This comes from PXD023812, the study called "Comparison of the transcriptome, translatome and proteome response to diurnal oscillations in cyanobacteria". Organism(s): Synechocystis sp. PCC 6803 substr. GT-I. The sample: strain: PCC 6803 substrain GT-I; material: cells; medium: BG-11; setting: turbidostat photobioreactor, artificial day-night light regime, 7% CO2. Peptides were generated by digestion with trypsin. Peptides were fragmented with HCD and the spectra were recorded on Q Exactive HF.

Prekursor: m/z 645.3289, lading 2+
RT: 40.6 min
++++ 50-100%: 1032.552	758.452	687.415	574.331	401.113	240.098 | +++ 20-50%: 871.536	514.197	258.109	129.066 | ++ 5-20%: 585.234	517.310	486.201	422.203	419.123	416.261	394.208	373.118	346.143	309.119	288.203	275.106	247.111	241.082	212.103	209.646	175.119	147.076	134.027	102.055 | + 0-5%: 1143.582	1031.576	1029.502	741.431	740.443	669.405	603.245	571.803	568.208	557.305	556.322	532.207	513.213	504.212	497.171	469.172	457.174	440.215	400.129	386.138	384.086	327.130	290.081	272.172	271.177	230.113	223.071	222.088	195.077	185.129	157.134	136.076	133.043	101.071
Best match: EQ(+0.98)C(+57.02)LALGTQLR
Conf.: 0.90
Also possible: -
Modifications: deamidation on Q2 and carbamidomethylation on C3 | Calculated mass: 1288.6445 Da | Mass error: -1.0 ppm | Bond coverage: 9 of 10 | Protein: Photosystem I reaction center subunit II (psaD, P19569) | Residues whose order the peaks leave open: E1-Q2
Peak identities:
101.071 → imm Q
102.055 → a1
133.043 → imm C(cam)
157.134 → internal-LA-CO
175.119 → y1
185.129 → internal-LA
212.103 → internal-TQ-H2O
230.113 → internal-TQ
241.082 → b2-H2O
271.177 → y2-NH3
288.203 → y2
290.081 → internal-Q(+0.98)C(+57.02)
401.113 → b3-H2O
416.261 → y3
419.123 → b3
504.212 → a4
514.197 → b4-H2O
517.310 → y4
532.207 → b4
556.322 → y5-H2O
557.305 → y5-NH3
571.803 → y10-H2O 2+
574.331 → y5
585.234 → b5-H2O
603.245 → b5
669.405 → y6-H2O
687.415 → y6
740.443 → y7-H2O
741.431 → y7-NH3
758.452 → y7
871.536 → y8
1031.576 → y9
1143.582 → y10-NH3